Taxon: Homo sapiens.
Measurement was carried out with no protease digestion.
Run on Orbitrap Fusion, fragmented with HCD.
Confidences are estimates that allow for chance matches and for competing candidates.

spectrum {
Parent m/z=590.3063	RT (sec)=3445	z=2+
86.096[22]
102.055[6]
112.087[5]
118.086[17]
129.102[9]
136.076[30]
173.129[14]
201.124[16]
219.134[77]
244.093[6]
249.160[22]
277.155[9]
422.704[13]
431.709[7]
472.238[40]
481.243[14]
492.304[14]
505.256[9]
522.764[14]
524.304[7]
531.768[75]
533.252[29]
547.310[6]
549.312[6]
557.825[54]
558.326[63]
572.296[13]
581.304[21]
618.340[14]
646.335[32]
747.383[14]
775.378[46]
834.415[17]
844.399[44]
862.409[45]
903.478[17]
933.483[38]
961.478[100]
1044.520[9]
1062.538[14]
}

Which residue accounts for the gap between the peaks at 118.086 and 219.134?
A residue mass of 101.048, that of threonine (T), matches the observed gap of 101.048.

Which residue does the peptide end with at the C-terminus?
Residue: valine (V).

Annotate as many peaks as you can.
y1 = 118.086 | y2 = 219.134 | b5 = 533.252 | b6 = 646.335 | b7 = 775.378 | b8 = 862.409 | b8++ = 431.709 | b9 = 961.478 | b9++ = 481.243 | b10++ = 531.768 | y2-H2O = 201.124 | b8-H2O = 844.399 | b8-H2O++ = 422.704 | b9-H2O++ = 472.238 | b10-H2O = 1044.520 | b10-H2O++ = 522.764 | a5 = 505.256 | a6 = 618.340 | a7 = 747.383 | a8 = 834.415 | a9 = 933.483 | parent-H2O++ = 581.304 | imm L/I = 86.096 | imm E = 102.055 | imm R-NH3 = 112.087

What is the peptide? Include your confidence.
RMSSALESVTV (99%)

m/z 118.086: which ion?
The peak at m/z 118.086 is the ion y1, which here means the last residue (V), charge 1+.

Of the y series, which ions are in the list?
y1 and y2.

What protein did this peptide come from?
Cyclic AMP-dependent transcription factor ATF-3 (ATF3, P18847), residues 57 to 67.